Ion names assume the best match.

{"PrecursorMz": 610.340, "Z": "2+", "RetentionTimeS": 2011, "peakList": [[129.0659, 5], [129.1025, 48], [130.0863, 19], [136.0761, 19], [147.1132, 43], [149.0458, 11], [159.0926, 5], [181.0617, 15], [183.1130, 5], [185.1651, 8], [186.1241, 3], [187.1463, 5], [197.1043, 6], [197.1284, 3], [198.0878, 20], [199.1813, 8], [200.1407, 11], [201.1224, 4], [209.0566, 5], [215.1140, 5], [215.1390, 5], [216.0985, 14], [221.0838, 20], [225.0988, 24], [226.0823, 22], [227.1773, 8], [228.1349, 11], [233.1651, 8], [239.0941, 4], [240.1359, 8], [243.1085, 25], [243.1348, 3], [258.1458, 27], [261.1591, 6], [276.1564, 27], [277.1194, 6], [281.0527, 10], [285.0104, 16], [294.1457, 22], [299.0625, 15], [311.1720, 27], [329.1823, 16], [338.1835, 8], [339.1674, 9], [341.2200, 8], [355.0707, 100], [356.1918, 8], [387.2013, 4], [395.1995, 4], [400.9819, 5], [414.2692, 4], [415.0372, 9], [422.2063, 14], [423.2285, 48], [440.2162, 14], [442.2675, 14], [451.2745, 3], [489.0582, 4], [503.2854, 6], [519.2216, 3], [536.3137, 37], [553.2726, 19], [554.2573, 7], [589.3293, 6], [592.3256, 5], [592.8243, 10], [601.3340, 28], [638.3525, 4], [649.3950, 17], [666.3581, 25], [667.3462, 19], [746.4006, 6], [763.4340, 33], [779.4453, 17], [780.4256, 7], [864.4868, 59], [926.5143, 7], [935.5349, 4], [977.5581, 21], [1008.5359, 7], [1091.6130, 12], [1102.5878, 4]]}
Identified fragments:
mz,ion
147.1132,y1 +K
276.1564,y2 +E
423.2285,y3 +F
536.3137,y4 +L
649.3950,y5 +I
763.4340,y6 +N
864.4868,y7 +T
977.5581,y8 +I
1091.6130,y9 +N
243.1085,b2 +QN
356.1918,b3 +I
129.1025,y1-H2O
130.0863,y1-NH3
258.1458,y2-H2O
746.4006,y6-NH3
225.0988,b2-H2O
226.0823,b2-NH3
338.1835,b3-H2O
339.1674,b3-NH3
440.2162,b4-NH3
553.2726,b5-H2O
554.2573,b5-NH3
666.3581,b6-H2O
667.3462,b6-NH3
779.4453,b7-H2O
780.4256,b7-NH3
926.5143,b8-H2O
215.1140,a2
601.3340,prec-H2O²⁺
187.1463,int(IT-CO)
197.1284,int(IT-H2O)
198.0878,int(TN-H2O)
199.1813,int(IL-CO)
200.1407,int(NI-CO)
215.1390,int(IT)
216.0985,int(TN)
227.1773,int(IL)
228.1349,int(NI)
233.1651,int(LF-CO)
261.1591,int(LF)
277.1194,int(FE)
311.1720,int(NIT-H2O)
329.1823,int(NIT)
341.2200,int(NIL)
442.2675,int(ITNI)
503.2854,int(ILFE)
Top candidate: QNITNILFEK
Probability correct: 99%
Elemental formula: C55H90N14O17
Intensity explained: 69%
Precursor neutral mass: 1218.665 Da

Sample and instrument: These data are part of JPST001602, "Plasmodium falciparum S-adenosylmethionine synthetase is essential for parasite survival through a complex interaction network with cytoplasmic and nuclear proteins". Experimental condition: organism: Plasmodium falciparum; strain: NF54; extract: streptavidin pull-down of biotinylated proteins; method: nanoLC-MS/MS Orbitrap Exploris 480 DDA positive mode. Protease used: trypsin. Ions fragmented via HCD.